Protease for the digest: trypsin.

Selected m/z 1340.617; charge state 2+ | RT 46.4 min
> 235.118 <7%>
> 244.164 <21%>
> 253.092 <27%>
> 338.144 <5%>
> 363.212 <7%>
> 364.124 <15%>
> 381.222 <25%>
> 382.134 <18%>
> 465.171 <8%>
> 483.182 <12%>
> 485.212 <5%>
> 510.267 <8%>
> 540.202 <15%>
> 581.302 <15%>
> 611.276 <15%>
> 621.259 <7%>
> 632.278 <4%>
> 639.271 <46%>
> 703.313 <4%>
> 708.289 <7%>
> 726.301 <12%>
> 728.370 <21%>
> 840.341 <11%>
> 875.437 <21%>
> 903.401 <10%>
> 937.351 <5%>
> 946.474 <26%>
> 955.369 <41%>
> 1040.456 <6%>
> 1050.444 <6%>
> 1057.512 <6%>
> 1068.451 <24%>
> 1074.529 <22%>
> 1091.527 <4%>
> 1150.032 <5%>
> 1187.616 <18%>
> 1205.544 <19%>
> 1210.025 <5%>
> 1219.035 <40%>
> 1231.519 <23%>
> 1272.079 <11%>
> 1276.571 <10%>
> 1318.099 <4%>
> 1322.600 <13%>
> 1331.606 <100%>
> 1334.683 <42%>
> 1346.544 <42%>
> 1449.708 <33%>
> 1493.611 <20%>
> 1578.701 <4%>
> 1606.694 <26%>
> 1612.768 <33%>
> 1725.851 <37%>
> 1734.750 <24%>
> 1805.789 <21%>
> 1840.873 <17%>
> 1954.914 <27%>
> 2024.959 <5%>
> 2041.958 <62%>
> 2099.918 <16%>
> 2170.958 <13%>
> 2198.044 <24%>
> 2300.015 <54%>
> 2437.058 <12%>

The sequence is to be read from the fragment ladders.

For precursor m/z 1340.617 and charge 2+: neutral mass 2679.219 Da.

The y ions, taken from the C-terminus, build up from water plus a proton (19.018):
y2 244.164: +225.146 = a gap that could be K + P
y3 381.222: +137.058 = H
y4 510.267: +129.045 = E
y5 581.302: +71.035 = A
y6 728.370: +147.068 = F
y7 875.437: +147.067 = F
y8 946.474: +71.037 = A
y9 1074.529: +128.055 = Q
y10 1187.616: +113.087 = L/I
y11 1334.683: +147.067 = F
y12 1449.708: +115.025 = D
y13 1612.768: +163.060 = Y
y14 1725.851: +113.083 = L/I
y15 1840.873: +115.022 = D
y16 1954.914: +114.041 = N
y17 2041.958: +87.044 = S
y ion 2198.044: +156.086 = a gap that could be R, or G + V
Beyond the last y ion, up to the whole peptide (MH+): 482.18 = an open gap

Series: b; read from: N-terminus; start: a proton (1.007):
b2 253.092: +252.085 = a gap that could be D + H
b3 382.134: +129.042 = E
b4 483.182: +101.048 = T
b5 540.202: +57.020 = G
b6 639.271: +99.069 = V
b7 726.301: +87.030 = S
b8 840.341: +114.040 = N
b9 955.369: +115.028 = D
b10 1068.451: +113.082 = L/I
b11 1231.519: +163.068 = Y
b12 1346.544: +115.025 = D
b13 1493.611: +147.067 = F
b14 1606.694: +113.083 = L/I
b15 1734.750: +128.056 = Q
b16 1805.789: +71.039 = A
b18 2099.918: +294.129 = perhaps F + F
b19 2170.958: +71.040 = A
b20 2300.015: +129.057 = E
b21 2437.058: +137.043 = H
Step from the last b ion to MH+ less water: 225.16 = a gap that could be K + P

Combined: [252.085 Da]ETGVSNDLYDFLQAFFAEH[225.146 Da]. These steps give only the mass of each gap. Read L as L or I.

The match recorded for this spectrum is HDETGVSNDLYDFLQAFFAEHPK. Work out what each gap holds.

252.085 Da is HD, whose residues add up to 252.086.
225.146 Da is PK, whose residues add up to 225.148.
Whole peptide: calculated 2679.224 Da, measured 2679.219.

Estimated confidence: 99%
Peak labels: y2 at 244.164 | y3 at 381.222 | y4 at 510.267 | y5 at 581.302 | y6 at 728.370 | y7 at 875.437 | y8 at 946.474 | y9 at 1074.529 | y10 at 1187.616 | y11 at 1334.683 | y12 at 1449.708 | y13 at 1612.768 | y14 at 1725.851 | y15 at 1840.873 | y16 at 1954.914 | y17 at 2041.958 | y19 at 2198.044 | y22 2+ at 1272.079 | b2 at 253.092 | b3 at 382.134 | b4 at 483.182 | b5 at 540.202 | b6 at 639.271 | b7 at 726.301 | b8 at 840.341 | b9 at 955.369 | b10 at 1068.451 | b11 at 1231.519 | b12 at 1346.544 | b13 at 1493.611 | b14 at 1606.694 | b15 at 1734.750 | b16 at 1805.789 | b16 2+ at 903.401 | b18 at 2099.918 | b19 at 2170.958 | b20 at 2300.015 | b21 at 2437.058 | b21 2+ at 1219.035 | y3-H2O at 363.212 | y9-NH3 at 1057.512 | b3-H2O at 364.124 | b4-H2O at 465.171 | b6-H2O at 621.259 | b7-H2O at 708.289 | b9-H2O at 937.351 | b10-H2O at 1050.444 | b21-H2O 2+ at 1210.025 | a6 at 611.276 | a10 at 1040.456 | a14 at 1578.701 | prec-H2O 2+ at 1331.606 | internal HP at 235.118 | internal AEH at 338.144 | internal FAEH at 485.212